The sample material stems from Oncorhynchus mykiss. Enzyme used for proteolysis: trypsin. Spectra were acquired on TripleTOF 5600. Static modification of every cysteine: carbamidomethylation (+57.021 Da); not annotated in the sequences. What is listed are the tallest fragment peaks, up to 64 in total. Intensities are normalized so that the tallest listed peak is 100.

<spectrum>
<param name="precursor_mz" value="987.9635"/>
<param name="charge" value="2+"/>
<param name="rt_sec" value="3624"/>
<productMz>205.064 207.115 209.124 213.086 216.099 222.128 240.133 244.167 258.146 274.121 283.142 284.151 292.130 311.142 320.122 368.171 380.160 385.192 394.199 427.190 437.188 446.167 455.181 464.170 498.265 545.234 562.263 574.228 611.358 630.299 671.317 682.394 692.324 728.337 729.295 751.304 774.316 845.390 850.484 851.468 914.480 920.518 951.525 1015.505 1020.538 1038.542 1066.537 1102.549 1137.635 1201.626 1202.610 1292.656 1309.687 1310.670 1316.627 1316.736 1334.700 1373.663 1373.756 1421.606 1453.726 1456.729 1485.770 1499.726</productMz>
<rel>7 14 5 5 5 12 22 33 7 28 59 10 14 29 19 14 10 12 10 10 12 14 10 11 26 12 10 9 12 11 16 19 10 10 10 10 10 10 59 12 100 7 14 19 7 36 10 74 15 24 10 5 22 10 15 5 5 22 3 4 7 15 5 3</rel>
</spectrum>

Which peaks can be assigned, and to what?
240.133 (int(PAA)); 244.167 (y(2)); 283.142 (a(2)); 292.130 (int(FGS)); 311.142 (b(2)); 320.122 (int(FGD)); 437.188 (b(4)-H2O); 498.265 (y(5)-CH4SO); 545.234 (y(5)-NH3); 562.263 (y(5)); 774.316 (b(7)); 914.480 (y(9)); 951.525 (y(10)-CH4SO); 1015.505 (y(10)); 1102.549 (y(11)); 1201.626 (y(12)); 1316.627 (y(13)); 1373.663 (y(14))

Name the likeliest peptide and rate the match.
YFGSFGDVSTPAAIM[Oxidation]GNPK
ID confidence: 99%

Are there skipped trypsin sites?
No, none.